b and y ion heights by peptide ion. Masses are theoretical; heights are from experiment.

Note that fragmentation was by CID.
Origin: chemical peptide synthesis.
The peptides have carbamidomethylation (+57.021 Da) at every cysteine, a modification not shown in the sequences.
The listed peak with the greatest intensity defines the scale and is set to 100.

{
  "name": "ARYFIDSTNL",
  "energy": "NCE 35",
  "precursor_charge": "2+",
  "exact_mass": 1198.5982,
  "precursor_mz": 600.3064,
  "masses": [1068.511,972.467,954.468,853.420,809.404,766.388,662.336,651.361,564.788,549.251,538.277,534.759,477.738,434.225,427.214,391.209,383.698,347.193,246.145,228.146],
  "heights": [19,11,61,27,4,49,14,100,2,42,25,73,16,17,5,5,2,11,28,12],
  "ion": ["b9","y8","b8","b7","y7","b6","y6","b5","y9++","y5","b4","b9++","b8++","y4","b7++","b3","b6++","y3","y2","b2"]
}

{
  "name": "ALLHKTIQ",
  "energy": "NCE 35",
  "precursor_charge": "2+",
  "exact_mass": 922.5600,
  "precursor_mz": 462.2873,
  "masses": [777.498,739.446,664.414,626.362,563.366,489.303,435.271,426.769,389.253,370.227,361.208,313.685,298.213,260.160,185.128,147.076],
  "heights": [17,26,4,52,5,19,17,15,4,100,3,21,4,3,16,11],
  "ion": ["b7","y6","b6","y5","b5","y4","b4","y7++","b7++","y6++","y3","y5++","b3","y2","b2","y1"]
}

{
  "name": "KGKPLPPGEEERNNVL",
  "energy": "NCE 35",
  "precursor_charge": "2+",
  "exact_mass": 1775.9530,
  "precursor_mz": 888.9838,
  "masses": [1463.749,1366.696,1253.612,1162.610,1156.559,1059.506,1033.568,1002.485,904.525,873.442,824.936,823.436,796.426,775.482,773.902,744.400,732.378,718.461,716.881,683.852,659.859,627.310,621.408,615.357,578.783,524.355,411.271,314.219],
  "heights": [46,3,100,7,17,10,12,2,4,8,33,38,33,8,6,15,4,3,2,1,2,35,3,12,2,29,2,14],
  "ion": ["y13","y12","y11","b11","y10","y9","b10","y8","b9","y7","y15++","b15++","y14++","b8","b14++","y6","y13++","b7","b13++","y12++","b12++","y11++","b6","y5","y10++","b5","b4","b3"]
}

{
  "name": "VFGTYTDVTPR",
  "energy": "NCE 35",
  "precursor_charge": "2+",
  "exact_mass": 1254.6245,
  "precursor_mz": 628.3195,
  "masses": [1156.563,1009.495,984.467,952.473,883.420,851.426,784.351,688.362,669.324,587.315,578.785,568.277,505.251,476.740,472.288,426.217,405.213,373.219,304.166,272.172,247.144],
  "heights": [3,100,7,13,19,59,8,57,3,22,25,15,4,1,14,2,13,43,7,19,25],
  "ion": ["y10","y9","b9","y8","b8","y7","b7","y6","b6","y5","y10++","b5","y9++","y8++","y4","y7++","b4","y3","b3","y2","b2"]
}

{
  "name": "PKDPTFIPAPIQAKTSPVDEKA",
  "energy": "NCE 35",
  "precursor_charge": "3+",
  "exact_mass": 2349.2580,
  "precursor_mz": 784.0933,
  "masses": [1664.922,1551.838,1383.748,1376.757,1177.662,1067.065,1064.578,1063.062,1045.552,1005.549,1002.544,974.515,967.525,957.023,945.030,906.499,896.488,895.496,846.420,832.965,799.435,776.422,752.930,745.373,727.896,692.378,688.882,686.351,658.341,653.364,587.309,561.288,523.280,484.266,462.219,400.221,347.193,343.679,341.182,329.674,226.155],
  "heights": [2,8,4,1,2,18,24,60,5,100,53,5,7,8,6,10,8,2,14,20,18,13,28,14,9,18,6,6,7,2,1,1,4,2,3,1,8,2,11,1,4],
  "ion": ["y16","y15","y13","b13","b11","b20++","b10","y20++","y10","y19++","b19++","y9","b9","y18++","b18++","y17++","b8","b17++","y8","y16++","b7","y15++","b14++","y7","y14++","y13++","b13++","b6","y6","b12++","y11++","y5","y10++","b9++","y4","b7++","y3","b6++","b3","y6++","b2"]
}

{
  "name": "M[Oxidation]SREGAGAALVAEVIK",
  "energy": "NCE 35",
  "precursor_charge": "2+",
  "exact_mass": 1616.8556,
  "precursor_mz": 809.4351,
  "masses": [1471.757,1470.828,1358.673,1259.605,1227.694,1130.562,1098.652,1059.525,1041.630,970.593,960.457,913.572,847.373,842.535,771.497,736.382,735.917,705.298,692.401,679.840,658.413,648.277,630.306,614.351,577.240,565.785,559.345,549.830,530.266,521.319,520.218,488.308,485.800,480.732,457.289,424.190,391.176,359.265,260.197],
  "heights": [50,17,56,56,22,39,28,67,17,17,56,11,33,11,33,50,39,22,28,44,33,17,100,22,6,72,50,11,72,17,11,22,11,39,6,33,11,17,11],
  "ion": ["b15","y15","b14","b13","y13","b12","y12","b11","y11","y10","b10","y9","b9","y8","y7","b15++","y15++","b7","y14++","b14++","y6","b6","b13++","y13++","b5","b12++","y5","y12++","b11++","y11++","b4","y4","y10++","b10++","y9++","b9++","b3","y3","y2"]
}

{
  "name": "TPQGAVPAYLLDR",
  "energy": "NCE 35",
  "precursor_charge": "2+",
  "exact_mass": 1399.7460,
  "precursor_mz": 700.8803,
  "masses": [1226.642,1202.653,1074.594,1017.573,998.531,946.536,885.446,847.467,750.414,679.377,650.356,601.830,554.293,516.314,455.225,424.237,403.230,384.188],
  "heights": [2,5,22,7,2,23,1,100,1,3,18,9,26,3,6,4,2,2],
  "ion": ["b12","y11","y10","y9","b10","y8","b9","y7","y6","y5","y12++","y11++","b6","y4","b5","y7++","y3","b4"]
}

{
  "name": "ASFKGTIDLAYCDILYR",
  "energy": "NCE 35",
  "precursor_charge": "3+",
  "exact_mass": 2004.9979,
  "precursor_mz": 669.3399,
  "masses": [1167.604,1073.508,1004.541,1002.471,933.504,924.472,916.450,850.937,839.408,834.919,820.420,786.890,778.377,758.379,721.835,707.855,705.393,679.377,651.313,593.800,592.309,584.306,564.350,537.258,502.774,501.739,491.261,467.256,451.266,434.240,420.208,410.714,340.192,338.182,226.137],
  "heights": [5,7,58,46,16,2,26,1,64,100,19,1,40,2,20,2,5,38,27,9,8,35,12,15,51,80,1,20,43,5,17,2,2,74,2],
  "ion": ["b11","y8","b10","y7","b9","y15++","b16++","y14++","y6","b15++","b8","y13++","b14++","y12++","b13++","y11++","b7","y5","y10++","y9++","b6","b11++","y4","y8++","b10++","y7++","b5","b9++","y3","b4","y6++","b8++","y5++","y2","y3++"]
}

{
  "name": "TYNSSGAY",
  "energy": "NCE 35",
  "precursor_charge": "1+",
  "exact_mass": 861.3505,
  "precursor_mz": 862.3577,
  "masses": [761.310,681.284,610.247,598.247,553.225,484.204,466.193,397.172,379.161,310.140,265.118],
  "heights": [3,100,29,42,21,8,17,3,5,3,3],
  "ion": ["y7","b7","b6","y6","b5","y5","b4","y4","b3","y3","b2"]
}

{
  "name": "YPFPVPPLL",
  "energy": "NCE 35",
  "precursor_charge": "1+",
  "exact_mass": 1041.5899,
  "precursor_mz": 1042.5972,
  "masses": [911.503,879.534,798.419,782.481,701.366,635.413,604.313,538.360,505.245,439.292,408.192,342.239],
  "heights": [55,2,21,19,5,15,21,3,2,100,3,5],
  "ion": ["b8","y8","b7","y7","b6","y6","b5","y5","b4","y4","b3","y3"]
}